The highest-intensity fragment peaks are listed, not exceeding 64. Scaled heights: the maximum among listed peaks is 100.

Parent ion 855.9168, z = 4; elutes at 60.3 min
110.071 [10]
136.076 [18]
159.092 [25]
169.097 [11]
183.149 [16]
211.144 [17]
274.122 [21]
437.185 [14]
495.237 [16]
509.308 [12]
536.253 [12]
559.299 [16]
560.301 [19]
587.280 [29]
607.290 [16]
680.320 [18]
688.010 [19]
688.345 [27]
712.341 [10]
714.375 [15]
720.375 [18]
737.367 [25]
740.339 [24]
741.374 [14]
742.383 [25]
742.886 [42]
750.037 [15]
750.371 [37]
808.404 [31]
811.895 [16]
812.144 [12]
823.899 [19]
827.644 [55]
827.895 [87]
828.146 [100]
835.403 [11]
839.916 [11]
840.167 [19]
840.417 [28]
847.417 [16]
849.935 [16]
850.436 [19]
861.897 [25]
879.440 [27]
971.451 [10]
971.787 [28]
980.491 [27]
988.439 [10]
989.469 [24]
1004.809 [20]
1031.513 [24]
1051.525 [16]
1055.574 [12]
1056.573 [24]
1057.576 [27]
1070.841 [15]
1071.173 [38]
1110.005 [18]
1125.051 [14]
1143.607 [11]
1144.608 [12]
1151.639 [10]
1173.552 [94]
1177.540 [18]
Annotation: {"110.071": "imm. H", "159.092": "imm. W", "183.149": "a2", "211.144": "b2", "495.237": "y8^2+", "509.308": "b6", "587.280": "y10^2+", "680.320": "y11^2+", "688.010": "b20^3+", "688.345": "b20^3+ iso1", "740.339": "y12-NH3^2+", "750.037": "b21^3+", "750.371": "b21^3+ iso1", "827.644": "y30^4+", "827.895": "y30^4+ iso1", "828.146": "y30^4+ iso2", "839.916": "prec-CH4SO^4+", "840.167": "prec-CH4SO^4+ iso1", "840.417": "prec-CH4SO^4+ iso2", "849.935": "b17^2+", "850.436": "b17^2+ iso1", "861.897": "y14^2+", "971.451": "y25^3+", "971.787": "y25^3+ iso1", "989.469": "y8", "1031.513": "b20^2+", "1070.841": "y29^3+", "1071.173": "y29^3+ iso1", "1173.552": "y10"}
Best match: IPAGAVLEM(ox)AVGALHHDPEHWPSPETFNPER
How sure: tentative
Observed mass: 3419.638 Da

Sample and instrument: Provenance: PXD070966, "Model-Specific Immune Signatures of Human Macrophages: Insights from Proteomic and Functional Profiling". The sample derives from Homo sapiens. Sample details: material: PBMC-derived macrophages; treatment: IFN-gamma; dose: 10 ng/mL; time: 48 h; medium: RPMI-1640 with 5% human serum and M-CSF. Proteolytic enzyme: trypsin. Precursors were fragmented using HCD; instrument: Orbitrap Exploris 480.